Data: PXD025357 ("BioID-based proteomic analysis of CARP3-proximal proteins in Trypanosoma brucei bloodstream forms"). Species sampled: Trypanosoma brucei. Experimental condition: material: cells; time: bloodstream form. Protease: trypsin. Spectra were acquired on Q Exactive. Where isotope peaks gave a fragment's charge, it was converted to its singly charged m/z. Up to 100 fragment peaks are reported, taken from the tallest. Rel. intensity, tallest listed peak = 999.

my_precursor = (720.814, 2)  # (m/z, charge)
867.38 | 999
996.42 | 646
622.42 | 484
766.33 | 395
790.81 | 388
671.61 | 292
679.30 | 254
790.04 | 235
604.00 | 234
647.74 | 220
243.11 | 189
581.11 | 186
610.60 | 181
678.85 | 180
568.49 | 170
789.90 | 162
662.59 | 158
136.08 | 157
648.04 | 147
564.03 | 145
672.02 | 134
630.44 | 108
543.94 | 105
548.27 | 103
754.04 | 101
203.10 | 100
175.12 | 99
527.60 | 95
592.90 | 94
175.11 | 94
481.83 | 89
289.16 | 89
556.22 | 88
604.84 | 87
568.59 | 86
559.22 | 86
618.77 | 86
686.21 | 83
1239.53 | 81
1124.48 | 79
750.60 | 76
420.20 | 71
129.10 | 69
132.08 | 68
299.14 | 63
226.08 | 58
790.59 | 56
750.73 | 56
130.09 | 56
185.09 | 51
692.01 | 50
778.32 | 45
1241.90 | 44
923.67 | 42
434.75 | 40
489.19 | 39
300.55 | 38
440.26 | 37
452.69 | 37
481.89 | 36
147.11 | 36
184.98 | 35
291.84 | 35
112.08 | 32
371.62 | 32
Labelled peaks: a2 at 175.11, y1 at 175.12, b2-H2O at 185.09, b2 at 203.10, y2 at 289.16, b3-H2O at 299.14, y3 at 420.20, y4 at 548.27, y5 at 679.30, y6 at 766.33, y7 at 867.38, y8 at 996.42, y9 at 1124.48
Best candidate: TTNQETSMQMNR
Assignment confidence: high
Mods: none | Formula: C54H93N19O23S2 | Monoisotopic mass: 1439.6133 Da | Explained intensity: 34% | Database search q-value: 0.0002 | Protein match: Uncharacterized protein (Tb10.61.2220, Q388F3) | Residues: 377-388